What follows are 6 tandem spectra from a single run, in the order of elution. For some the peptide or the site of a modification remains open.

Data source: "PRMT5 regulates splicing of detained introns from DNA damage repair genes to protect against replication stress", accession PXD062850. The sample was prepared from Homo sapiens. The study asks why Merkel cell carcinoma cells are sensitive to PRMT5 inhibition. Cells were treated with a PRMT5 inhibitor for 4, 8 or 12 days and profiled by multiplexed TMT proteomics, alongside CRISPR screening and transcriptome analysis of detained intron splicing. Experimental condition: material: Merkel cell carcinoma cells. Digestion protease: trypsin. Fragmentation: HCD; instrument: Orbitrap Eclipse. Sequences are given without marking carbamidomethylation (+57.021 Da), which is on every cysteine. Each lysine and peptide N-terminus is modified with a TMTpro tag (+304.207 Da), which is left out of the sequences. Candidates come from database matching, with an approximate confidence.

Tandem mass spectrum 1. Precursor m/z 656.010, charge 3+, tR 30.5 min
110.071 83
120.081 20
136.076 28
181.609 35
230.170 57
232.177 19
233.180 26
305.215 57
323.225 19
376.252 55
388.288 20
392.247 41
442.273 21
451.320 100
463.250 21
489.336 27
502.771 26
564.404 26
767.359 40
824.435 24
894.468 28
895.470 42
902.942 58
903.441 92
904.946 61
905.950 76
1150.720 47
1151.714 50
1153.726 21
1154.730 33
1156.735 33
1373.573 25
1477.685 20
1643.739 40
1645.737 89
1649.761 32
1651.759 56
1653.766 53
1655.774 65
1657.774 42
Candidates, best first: no peptide assigned

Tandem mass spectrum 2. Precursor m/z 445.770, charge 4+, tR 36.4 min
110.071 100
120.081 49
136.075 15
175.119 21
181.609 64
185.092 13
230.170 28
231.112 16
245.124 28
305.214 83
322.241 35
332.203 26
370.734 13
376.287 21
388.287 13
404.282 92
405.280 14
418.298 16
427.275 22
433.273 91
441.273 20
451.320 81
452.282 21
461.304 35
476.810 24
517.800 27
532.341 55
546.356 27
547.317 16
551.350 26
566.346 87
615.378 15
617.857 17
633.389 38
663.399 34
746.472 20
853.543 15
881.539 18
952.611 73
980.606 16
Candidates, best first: no peptide assigned

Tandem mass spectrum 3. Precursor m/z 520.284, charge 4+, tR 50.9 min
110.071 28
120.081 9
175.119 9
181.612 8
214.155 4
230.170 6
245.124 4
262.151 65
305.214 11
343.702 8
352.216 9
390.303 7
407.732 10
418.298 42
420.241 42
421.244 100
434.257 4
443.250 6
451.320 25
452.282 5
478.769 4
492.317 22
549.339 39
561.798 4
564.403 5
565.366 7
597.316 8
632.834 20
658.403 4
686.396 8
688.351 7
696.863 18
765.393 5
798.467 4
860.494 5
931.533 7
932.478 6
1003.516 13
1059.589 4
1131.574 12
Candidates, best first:
1) LMHQAALLGQALQDSR with a sodium ion in place of a proton (+21.982 Da) (unlocalised): 0.90
Fragment assignments: 110.071: immonium H; 175.119: y1+; 245.124: y2-NH3+; 262.151: y2+; 305.214: cleaved tag; 343.702: b3++; 390.303: a1+; 407.732: b4++; 418.298: b1+; 443.250: b5++; 478.769: b6++; 549.339: b2+; 561.798: y10++; 597.316: y11++; 632.834: y12++; 658.403: a3+; 686.396: b3+; 688.351: y13-NH3++; 696.863: y13++; 765.393: y14++

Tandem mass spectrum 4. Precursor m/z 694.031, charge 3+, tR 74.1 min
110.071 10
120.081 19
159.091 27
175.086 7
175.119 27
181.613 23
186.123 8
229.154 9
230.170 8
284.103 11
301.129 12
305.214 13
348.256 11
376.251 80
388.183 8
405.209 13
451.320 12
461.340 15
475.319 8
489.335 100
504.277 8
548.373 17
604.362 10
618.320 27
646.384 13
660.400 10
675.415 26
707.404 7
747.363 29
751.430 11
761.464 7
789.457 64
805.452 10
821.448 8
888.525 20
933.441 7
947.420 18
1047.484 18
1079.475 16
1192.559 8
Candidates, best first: none found

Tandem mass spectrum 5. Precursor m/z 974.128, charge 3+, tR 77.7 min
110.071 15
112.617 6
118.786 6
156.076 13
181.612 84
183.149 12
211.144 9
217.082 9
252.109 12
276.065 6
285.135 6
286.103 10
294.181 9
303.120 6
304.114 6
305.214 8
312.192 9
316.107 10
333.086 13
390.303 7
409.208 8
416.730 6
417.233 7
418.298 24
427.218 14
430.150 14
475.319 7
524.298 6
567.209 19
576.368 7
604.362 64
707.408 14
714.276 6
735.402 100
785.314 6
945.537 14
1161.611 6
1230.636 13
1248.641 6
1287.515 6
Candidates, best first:
1) IGEMPLTDSILCDGLTDAFHNCH: 0.99
Fragment assignments: 110.071: immonium H; 156.076: y1+; 183.149: PL-CO internal; 211.144: PL internal; 217.082: TD internal; 252.109: HN internal; 276.065: CD internal; 285.135: FH internal; 286.103: TDS-H2O internal; 294.181: PLT-H2O internal; 304.114: TDS internal; 305.214: cleaved tag; 312.192: PLT internal; 316.107: y2+; 333.086: CDG internal; 390.303: a1+; 418.298: b1+; 427.218: PLTD internal; 430.150: y3+; 475.319: b2+; 567.209: y4+; 576.368: a3+; 604.362: b3+; 707.408: a4+; 714.276: y5+; 735.402: b4+; 785.314: y6+; 945.537: b6+; 1161.611: b8+; 1230.636: b9-H2O+; 1248.641: b9+

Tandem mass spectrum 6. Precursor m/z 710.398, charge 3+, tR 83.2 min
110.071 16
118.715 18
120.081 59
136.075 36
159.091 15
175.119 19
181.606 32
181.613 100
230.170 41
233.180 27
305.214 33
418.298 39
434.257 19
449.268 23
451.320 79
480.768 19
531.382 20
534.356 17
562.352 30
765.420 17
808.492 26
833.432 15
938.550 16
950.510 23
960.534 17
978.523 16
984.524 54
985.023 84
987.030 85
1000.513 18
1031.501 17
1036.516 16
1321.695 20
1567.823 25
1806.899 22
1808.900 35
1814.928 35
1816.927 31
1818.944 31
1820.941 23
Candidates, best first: no peptide assigned